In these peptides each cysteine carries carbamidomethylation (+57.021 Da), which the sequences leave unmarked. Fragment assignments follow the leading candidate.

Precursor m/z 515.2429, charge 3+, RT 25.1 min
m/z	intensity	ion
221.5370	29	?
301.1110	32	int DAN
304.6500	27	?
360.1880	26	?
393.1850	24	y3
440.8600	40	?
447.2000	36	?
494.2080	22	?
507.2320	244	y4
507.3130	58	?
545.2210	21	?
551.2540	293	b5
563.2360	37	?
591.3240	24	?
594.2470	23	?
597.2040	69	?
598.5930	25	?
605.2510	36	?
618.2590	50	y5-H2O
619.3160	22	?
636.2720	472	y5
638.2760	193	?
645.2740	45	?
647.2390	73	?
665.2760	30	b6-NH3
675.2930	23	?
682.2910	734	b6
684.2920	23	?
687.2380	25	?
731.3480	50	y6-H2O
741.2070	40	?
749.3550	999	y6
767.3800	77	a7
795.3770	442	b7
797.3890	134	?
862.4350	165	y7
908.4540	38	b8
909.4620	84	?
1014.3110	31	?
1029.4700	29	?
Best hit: IHDANMLLENMSR (99%)
PTMs: none
Backbone bonds with an ion: 6 of 12
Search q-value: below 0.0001
Protein match: Aspartate--tRNA ligase, cytoplasmic (PDIGIT_LOCUS4594, A0A9W4XK82)
Species: Periconia digitata
Neutral mass: 1542.707 Da

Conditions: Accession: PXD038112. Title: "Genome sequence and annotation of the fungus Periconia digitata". Sample origin: Periconia digitata. Sample details: strain: Y3 (CNCM I-4278); material: mycelium. Proteins were proteolysed with trypsin. Spectrometer: timsTOF Pro.